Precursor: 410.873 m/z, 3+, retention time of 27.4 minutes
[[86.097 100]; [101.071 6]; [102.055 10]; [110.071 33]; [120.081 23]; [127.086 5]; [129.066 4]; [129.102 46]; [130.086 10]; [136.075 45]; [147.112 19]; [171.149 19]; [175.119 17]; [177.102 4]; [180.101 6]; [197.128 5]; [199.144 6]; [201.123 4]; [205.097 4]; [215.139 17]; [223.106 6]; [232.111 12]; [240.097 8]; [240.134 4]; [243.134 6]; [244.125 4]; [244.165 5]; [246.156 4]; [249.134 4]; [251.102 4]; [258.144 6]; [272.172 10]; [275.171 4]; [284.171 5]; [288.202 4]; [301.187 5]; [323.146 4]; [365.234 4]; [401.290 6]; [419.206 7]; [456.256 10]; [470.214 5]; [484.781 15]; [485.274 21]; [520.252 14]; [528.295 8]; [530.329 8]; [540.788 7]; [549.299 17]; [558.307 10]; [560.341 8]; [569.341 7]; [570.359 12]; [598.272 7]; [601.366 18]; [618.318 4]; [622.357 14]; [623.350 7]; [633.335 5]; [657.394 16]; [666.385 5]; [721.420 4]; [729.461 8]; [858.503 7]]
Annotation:
175.119 → y1
272.172 → y2
419.206 → y3
520.252 → y4
633.335 → y5
323.146 → b3
470.214 → b4
598.272 → b5
456.256 → y4-CH4SO
569.341 → y5-CH4SO
86.097 → imm. L/I
101.071 → imm. Q
110.071 → imm. H
120.081 → imm. F
First choice: ANHFQITM[Oxidation]PR
Probability correct: 99%
Theoretical neutral mass: 1229.5975 Da; Intensity explained: 34%; Source protein: Protein argonaute-1 (A0A7M7Q9H8); Location: 73-82; Protein's organism: Nasonia vitripennis; Stretches of unproven order: A1-H3
Likely also present: IEQEKAELLR [z=3] - b2 243.134, y2 288.202, y4 530.329, y5 601.366, y6 729.461, y7 858.503

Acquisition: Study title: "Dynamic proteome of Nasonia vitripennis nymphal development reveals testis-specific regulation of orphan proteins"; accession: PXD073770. Biological source: Nasonia vitripennis. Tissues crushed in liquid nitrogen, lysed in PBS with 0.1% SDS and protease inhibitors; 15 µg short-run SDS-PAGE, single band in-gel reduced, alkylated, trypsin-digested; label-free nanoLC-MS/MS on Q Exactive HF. Proteolysis was carried out with trypsin. Acquisition instrument: Q Exactive HF.